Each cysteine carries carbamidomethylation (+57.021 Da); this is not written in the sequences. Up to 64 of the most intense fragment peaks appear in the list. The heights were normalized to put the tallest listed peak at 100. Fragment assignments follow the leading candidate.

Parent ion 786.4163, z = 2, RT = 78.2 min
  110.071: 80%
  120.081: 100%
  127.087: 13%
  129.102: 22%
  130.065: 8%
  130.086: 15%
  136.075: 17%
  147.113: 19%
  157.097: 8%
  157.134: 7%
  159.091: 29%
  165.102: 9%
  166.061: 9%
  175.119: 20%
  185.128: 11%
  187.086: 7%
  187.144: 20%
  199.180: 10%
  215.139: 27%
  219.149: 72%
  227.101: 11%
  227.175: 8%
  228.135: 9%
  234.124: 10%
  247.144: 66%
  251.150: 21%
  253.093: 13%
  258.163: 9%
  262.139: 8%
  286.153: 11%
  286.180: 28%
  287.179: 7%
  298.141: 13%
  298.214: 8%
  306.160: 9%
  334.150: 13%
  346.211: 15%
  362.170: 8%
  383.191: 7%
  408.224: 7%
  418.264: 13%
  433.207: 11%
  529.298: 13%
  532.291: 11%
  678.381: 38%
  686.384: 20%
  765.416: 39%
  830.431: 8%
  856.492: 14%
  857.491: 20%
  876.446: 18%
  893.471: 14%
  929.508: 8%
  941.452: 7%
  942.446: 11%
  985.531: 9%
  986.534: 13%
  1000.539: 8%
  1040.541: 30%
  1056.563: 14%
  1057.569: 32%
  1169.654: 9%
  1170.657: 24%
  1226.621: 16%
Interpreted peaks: imm F (120.081); y1-H2O+ (129.102); y1-NH3+ (130.086); imm Y (136.075); y1+ (147.113); imm W (159.091); a2+ (219.149); b2+ (247.144); internal VW (286.153); b3+ (346.211); internal PYT (362.170); y4+ (418.264); internal PYTA (433.207); b4+ (532.291); y6+ (678.381); y7+ (765.416); b7-H2O+ (876.446); y8+ (893.471); y9+ (1040.541); y10+ (1226.621)
Interpretation: FVVWFQSPYTAVK (99%)
Modified residues: none; Chemical formula: C79H110N16O18; Explained intensity: 48%; Bond coverage: 8 of 12; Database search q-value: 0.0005; Residues the ladder does not order: F1-V2, P8-Y9, T10-V12

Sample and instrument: Source organism: Ovis aries. Sample details: strain: hair sheep. Digestion: trypsin. Mass spectrometer used: Q Exactive Plus.